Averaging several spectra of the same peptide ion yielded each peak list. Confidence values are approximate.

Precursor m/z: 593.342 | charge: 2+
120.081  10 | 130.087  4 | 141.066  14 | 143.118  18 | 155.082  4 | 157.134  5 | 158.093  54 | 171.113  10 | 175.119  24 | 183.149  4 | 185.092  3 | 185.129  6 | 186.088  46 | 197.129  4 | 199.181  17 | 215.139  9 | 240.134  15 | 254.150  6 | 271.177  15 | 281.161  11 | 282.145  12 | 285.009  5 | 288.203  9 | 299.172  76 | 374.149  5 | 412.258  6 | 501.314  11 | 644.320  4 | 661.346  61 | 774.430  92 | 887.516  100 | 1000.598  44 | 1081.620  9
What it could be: {"NALLIC[Carbamidomethyl]NVIR": "99%"}
Share of listed intensity explained: 82% | Bond coverage: 7 of 9 | Protein match: Bifunctional aldehyde-alcohol dehydrogenase AdhE (adhE, P0A9Q7) | Protein's organism: Escherichia coli
Fragment ions: y7 = 887.516, y6 = 774.430, b3 = 299.172, y5 = 661.346, a2 = 158.093, b2 = 186.088, y8 = 1000.598, y1 = 175.119, a3 = 271.177, b3-NH3 = 282.145, y4 = 501.314, b3-H2O = 281.161, y2 = 288.203, internal-AL = 185.129, b4 = 412.258, internal-C[Carbamidomethyl]NV = 374.149, internal-AL-CO = 157.134, y5-NH3 = 644.320

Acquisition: The specimen is from Escherichia coli. How were the ions fragmented? By HCD.